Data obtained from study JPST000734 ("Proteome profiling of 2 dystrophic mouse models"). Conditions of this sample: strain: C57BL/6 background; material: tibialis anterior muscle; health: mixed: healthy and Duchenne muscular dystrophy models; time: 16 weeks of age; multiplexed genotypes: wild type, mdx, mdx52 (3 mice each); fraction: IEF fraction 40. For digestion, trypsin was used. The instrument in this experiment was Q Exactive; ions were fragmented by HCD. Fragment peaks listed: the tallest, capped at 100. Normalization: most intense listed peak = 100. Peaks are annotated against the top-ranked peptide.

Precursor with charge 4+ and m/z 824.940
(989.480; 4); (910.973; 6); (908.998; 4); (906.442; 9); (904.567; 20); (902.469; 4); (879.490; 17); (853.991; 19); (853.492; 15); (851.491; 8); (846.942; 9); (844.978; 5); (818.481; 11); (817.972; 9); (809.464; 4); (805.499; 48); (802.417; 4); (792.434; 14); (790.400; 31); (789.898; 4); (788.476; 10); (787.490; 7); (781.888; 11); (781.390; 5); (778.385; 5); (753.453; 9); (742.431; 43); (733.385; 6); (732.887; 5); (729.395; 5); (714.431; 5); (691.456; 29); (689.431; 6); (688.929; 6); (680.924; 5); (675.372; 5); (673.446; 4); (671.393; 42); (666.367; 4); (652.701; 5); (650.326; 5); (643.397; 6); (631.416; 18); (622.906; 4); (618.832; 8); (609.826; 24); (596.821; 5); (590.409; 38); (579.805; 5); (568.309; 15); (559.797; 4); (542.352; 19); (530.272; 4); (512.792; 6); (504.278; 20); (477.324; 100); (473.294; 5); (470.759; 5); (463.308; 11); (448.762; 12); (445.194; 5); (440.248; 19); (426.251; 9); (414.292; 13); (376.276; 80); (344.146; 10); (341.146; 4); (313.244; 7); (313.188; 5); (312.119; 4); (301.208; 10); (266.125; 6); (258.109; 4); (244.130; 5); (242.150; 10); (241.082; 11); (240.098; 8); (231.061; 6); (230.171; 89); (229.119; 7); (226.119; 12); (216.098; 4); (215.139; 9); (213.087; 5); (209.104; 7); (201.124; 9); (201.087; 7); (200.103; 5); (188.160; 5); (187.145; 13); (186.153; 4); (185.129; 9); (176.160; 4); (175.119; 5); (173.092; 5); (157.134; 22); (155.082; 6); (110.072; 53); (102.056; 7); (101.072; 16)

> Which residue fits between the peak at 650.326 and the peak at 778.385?
The peaks are 128.059 apart, matching glutamine (Q) with residue mass 128.059.

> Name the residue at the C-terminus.
It is lysine (K).

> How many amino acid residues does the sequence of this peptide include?
It has 25 residues.

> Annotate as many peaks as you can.
376.276 = y1 | 477.324 = y2 | 590.409 = y3 | 691.456 = y4 | 805.499 = y5 | 904.567 = y6 | 631.416 = y7(2+) | 688.929 = y8(2+) | 753.453 = y9(2+) | 817.972 = y10(2+) | 853.492 = y11(2+) | 185.129 = b2 | 313.188 = b3 | 650.326 = b6 | 778.385 = b7 | 906.442 = b8 | 673.446 = y4-18 | 787.490 = y5-18 | 788.476 = y5-17 | 622.906 = y7-17(2+) | 809.464 = y10-17(2+) | 844.978 = y11-17(2+) | 989.480 = b9-18 | 157.134 = a2 | 173.092 = internal EA-28 | 187.145 = internal TL-28 | 200.103 = internal QA | 201.087 = internal EA | 201.124 = internal LD-28 | 209.104 = internal AH | 215.139 = internal TL | 216.098 = internal NT | 229.119 = internal LD | 231.061 = internal DD | 240.098 = internal QE-18 | 242.150 = internal LQ | 258.109 = internal QE | 266.125 = internal HQ | 344.146 = internal LDD | 445.194 = internal TLDD | 473.294 = internal DK[TMT6plex] | 101.072 = Q immonium | 102.056 = E immonium | 110.072 = H immonium | 230.171 = whole tag | 689.431 = y8(2+) 13C | 818.481 = y10(2+) 13C | 853.991 = y11(2+) 13C

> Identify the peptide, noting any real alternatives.
1. ALQEAHQQTLDDLQAEEDK[TMT6plex]VNTLTK[TMT6plex], 99%

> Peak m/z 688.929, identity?
The ion at m/z 688.929 is y8(2+), corresponding to the last 8 residues (DKVNTLTK), charge 2+.

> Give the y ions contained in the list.
y1, y2, y3, y4, y5, y6, y7, y8, y9, y10 and y11.

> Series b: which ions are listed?
b2, b3, b6, b7 and b8.